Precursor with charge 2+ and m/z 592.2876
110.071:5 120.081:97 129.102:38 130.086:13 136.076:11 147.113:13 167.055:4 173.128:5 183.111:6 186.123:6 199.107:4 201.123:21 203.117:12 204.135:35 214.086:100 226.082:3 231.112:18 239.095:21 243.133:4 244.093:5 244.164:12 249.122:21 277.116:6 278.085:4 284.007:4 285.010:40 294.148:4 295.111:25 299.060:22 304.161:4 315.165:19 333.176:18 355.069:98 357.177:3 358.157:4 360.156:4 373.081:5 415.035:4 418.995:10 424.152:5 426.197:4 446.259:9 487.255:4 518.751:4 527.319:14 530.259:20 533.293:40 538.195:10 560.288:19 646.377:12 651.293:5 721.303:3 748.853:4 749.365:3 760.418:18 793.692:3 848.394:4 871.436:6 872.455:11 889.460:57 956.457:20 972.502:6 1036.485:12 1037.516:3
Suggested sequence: FM[Oxidation]ENISLEGK (0.99)
Precursor mass error: +1.3 ppm
Explained intensity: 47%
Bond coverage: 9 of 9
Neutral mass: 1182.561 Da
Matched peaks:
* 120.08 = immonium F
* 129.10 = y1-H2O
* 130.09 = y1-NH3
* 147.11 = y1
* 186.12 = y2-H2O
* 204.14 = y2
* 231.11 = b2-CH4SO
* 295.11 = b2
* 315.17 = y3-H2O
* 333.18 = y3
* 357.18 = internal-ENI
* 360.16 = b3-CH4SO
* 424.15 = b3
* 446.26 = y4
* 518.75 = y9 2+
* 533.29 = y5
* 538.20 = b4
* 560.29 = precursor-CH4SO 2+
* 646.38 = y6
* 760.42 = y7
* 889.46 = y8
* 972.50 = y9-CH4SO
* 1036.49 = y9

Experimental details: The origin of the sample is Homo sapiens. Fragmented by HCD.